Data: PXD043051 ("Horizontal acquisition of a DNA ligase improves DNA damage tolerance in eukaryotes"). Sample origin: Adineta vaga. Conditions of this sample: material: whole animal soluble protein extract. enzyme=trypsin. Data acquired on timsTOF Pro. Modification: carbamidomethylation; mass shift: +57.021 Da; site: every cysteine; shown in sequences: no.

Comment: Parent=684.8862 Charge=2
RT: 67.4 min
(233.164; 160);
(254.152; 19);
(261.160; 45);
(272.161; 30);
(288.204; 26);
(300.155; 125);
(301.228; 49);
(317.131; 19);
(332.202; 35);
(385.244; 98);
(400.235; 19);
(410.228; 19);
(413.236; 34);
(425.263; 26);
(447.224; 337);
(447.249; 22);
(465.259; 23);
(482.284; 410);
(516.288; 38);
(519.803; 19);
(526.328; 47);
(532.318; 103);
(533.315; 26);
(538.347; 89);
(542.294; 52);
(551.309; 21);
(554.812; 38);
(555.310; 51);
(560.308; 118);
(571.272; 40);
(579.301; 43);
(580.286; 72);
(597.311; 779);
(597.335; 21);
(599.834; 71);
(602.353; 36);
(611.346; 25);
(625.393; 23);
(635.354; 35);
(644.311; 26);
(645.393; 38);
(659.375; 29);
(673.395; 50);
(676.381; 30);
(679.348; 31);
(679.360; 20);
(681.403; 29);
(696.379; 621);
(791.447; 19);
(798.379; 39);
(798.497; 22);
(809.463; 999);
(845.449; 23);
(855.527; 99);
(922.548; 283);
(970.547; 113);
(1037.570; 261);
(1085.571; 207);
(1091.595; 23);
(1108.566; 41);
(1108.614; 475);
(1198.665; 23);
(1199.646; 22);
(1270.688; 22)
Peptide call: VAIDDGLFIHIR
Match confidence: strong, 90%
Formula: C63H101N17O17
Error: +1.2 ppm
Explained intensity: 12%
Bonds covered: 9 of 11
Measured neutral mass: 1367.758 Da
Stretches of unproven order: L7-F8, I11-R12
Peak labels: y2 = 288.204 | y3 = 425.263 | y4 = 538.347 | b6 = 571.272 | y10²⁺ = 599.834 | y11²⁺ = 635.354 | precursor-NH3²⁺ = 676.381 | y6 = 798.497 | y7 = 855.527 | y8 = 970.547 | y9 = 1085.571 | y10 = 1198.665